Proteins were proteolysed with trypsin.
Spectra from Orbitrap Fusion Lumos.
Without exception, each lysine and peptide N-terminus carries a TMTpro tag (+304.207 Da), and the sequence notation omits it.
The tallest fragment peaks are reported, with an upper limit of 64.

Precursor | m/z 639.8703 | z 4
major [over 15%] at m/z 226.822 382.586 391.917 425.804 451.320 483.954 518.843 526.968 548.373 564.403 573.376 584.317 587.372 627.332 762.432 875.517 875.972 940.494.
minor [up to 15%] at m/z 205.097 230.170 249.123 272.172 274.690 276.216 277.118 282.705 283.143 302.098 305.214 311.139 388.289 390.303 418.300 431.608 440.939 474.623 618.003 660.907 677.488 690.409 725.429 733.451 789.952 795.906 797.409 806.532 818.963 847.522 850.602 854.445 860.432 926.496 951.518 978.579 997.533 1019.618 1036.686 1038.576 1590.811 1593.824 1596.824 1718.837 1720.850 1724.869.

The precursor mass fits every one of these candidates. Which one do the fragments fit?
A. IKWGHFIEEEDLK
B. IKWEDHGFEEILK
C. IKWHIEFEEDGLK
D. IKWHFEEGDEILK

D; IKWHFEEGDEILK. The number of matched b and y ions is 8 for A, 14 for B, 10 for C and 23 for D.

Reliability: very high
Ion assignments: 249.123: FE-CO internal, 277.118: FE internal, 282.705: y(2)++, 302.098: EGD internal, 305.214: whole tag, 390.303: a(1), 391.917: b(4)+++, 418.300: b(1), 425.804: b(2)++, 440.939: b(5)+++, 451.320: y(1), 483.954: b(6)+++, 518.843: b(3)++, 526.968: b(7)+++, 564.403: y(2), 584.317: b(9)+++, 587.372: b(4)++, 627.332: b(10)+++, 660.907: b(5)++, 677.488: y(3), 725.429: b(6)++, 789.952: b(7)++, 806.532: y(4), 850.602: b(2), 875.972: b(9)++, 940.494: b(10)++, 978.579: y(6), 1036.686: b(3)